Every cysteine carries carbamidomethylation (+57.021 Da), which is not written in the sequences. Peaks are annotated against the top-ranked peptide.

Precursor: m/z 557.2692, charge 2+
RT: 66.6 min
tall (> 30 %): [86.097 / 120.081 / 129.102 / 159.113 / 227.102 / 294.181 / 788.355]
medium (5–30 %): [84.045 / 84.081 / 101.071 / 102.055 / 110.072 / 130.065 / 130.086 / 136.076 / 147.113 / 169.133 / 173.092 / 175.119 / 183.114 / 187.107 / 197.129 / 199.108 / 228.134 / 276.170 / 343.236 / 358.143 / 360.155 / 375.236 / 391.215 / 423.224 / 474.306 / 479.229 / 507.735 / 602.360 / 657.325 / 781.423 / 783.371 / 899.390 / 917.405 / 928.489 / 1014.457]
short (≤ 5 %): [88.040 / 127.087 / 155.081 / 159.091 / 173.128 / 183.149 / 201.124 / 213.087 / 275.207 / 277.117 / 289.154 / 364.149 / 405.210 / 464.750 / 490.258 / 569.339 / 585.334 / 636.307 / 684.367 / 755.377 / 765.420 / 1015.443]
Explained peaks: immonium F 120.081, y1-H2O 129.102, y6 788.355, y2 294.181, immonium K-NH3 84.081, y1 147.113, y8(2+) 507.735, y7 917.405, y1-NH3 130.086, a2 169.133, y5 657.325, immonium E 102.055, y8 1014.457, b2 197.129, y3 423.224, immonium E-H2O 84.045, y7-H2O 899.390, y2-H2O 276.170, internal PEM 358.143, y3-H2O 405.210, internal SFE 364.149
Suggested sequence: VPEMSFEFK
Match confidence: 99%
Alternatives: nothing close
Modifications: none; Molecular formula: C52H76N10O15S; Theoretical neutral mass: 1112.5212 Da; Error: +2.3 ppm; Matched intensity: 47%; Backbone bonds with an ion: 7 of 8; Protein: Cadherin (DPMN_007529, A0A9D4MXI7); Organism: Dreissena polymorpha; Stretches of unproven order: S5-F6

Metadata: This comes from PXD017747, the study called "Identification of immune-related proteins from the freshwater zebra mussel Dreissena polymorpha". Organism of origin: Dreissena polymorpha. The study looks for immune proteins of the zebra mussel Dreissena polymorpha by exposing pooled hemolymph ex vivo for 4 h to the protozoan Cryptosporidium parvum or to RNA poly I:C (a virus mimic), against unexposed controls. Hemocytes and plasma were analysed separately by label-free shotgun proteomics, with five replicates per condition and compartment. Protein cleavage by trypsin. Tandem mass spectra were obtained on Q Exactive HF.